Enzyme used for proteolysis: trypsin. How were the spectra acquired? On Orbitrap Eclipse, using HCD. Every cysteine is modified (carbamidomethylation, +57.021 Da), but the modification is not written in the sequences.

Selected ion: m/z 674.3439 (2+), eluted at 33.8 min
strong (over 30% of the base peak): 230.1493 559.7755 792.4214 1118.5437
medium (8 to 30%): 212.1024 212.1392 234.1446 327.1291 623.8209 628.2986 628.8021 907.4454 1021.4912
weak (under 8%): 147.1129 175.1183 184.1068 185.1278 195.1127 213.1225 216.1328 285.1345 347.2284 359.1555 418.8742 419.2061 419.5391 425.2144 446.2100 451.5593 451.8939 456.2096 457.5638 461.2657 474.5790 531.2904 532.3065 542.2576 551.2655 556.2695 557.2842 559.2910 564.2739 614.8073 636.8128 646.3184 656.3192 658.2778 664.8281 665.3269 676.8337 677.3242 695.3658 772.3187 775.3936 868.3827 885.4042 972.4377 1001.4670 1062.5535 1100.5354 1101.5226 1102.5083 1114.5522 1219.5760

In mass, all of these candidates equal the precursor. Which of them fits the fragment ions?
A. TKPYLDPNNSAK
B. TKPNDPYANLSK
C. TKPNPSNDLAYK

Answer: B (TKPNDPYANLSK).

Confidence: high, 99%
Fragment matches: y1 at 147.1129, internal PN-28 at 184.1068, internal PN at 212.1024, b2-18 at 212.1392, b2-17 at 213.1225, y2-18 at 216.1328, b2 at 230.1493, y2 at 234.1446, internal PND at 327.1291, y3 at 347.2284, y4 at 461.2657, y5 at 532.3065, y10-17^2 at 551.2655, b5 at 556.2695, y10^2 at 559.7755, y11^2 at 623.8209, internal PYANLS at 646.3184, internal PNDPYA at 658.2778, y6 at 695.3658, y7-17 at 775.3936, y7 at 792.4214, y8 at 907.4454, b9 at 1001.4670, y9 at 1021.4912, y10-18 at 1100.5354, y10-17 at 1101.5226, b10 at 1114.5522, y10 at 1118.5437